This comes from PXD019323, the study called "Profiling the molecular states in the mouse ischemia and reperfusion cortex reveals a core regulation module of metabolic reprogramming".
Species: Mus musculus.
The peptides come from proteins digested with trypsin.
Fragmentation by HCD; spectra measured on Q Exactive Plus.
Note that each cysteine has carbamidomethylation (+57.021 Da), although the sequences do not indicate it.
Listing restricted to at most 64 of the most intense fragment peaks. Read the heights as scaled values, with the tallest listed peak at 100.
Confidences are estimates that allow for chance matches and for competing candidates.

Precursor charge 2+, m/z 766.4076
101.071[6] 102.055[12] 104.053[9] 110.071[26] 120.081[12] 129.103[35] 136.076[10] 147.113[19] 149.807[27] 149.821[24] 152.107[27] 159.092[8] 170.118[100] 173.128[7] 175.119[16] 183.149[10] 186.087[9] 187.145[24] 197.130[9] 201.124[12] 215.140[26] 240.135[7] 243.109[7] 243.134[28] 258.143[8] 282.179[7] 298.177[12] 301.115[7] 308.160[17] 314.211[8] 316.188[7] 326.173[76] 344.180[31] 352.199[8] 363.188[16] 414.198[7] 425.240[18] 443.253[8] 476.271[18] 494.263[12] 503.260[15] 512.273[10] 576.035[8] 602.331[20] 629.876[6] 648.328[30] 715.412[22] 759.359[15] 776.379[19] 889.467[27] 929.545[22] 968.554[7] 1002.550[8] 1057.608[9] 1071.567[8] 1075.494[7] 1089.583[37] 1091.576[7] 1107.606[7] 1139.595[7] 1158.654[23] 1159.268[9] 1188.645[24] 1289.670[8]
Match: ELMTQK[hydroxyisobutyryl]LVQAER - fairly confident
Mods: hydroxyisobutyrylation on K6
Elemental formula: C65H114N18O22S
Share of listed intensity explained: 19%
Cleavages seen: 8 of 11
From protein: Rootletin (Crocc, Q8CJ40)
Position in protein: 968-979
Measured neutral mass: 1530.801 Da
Residues whose order the peaks leave open: E1-L2, Q9-E11
Peak assignments: 243.134 -> b2 | 215.140 -> a2 | 1158.654 -> y9 | 715.412 -> y6 | 929.545 -> y7 | 602.331 -> y5 | 175.119 -> y1 | 503.260 -> y4 | 102.055 -> a1 | 104.053 -> immonium M | 1057.608 -> y8 | 101.071 -> immonium Q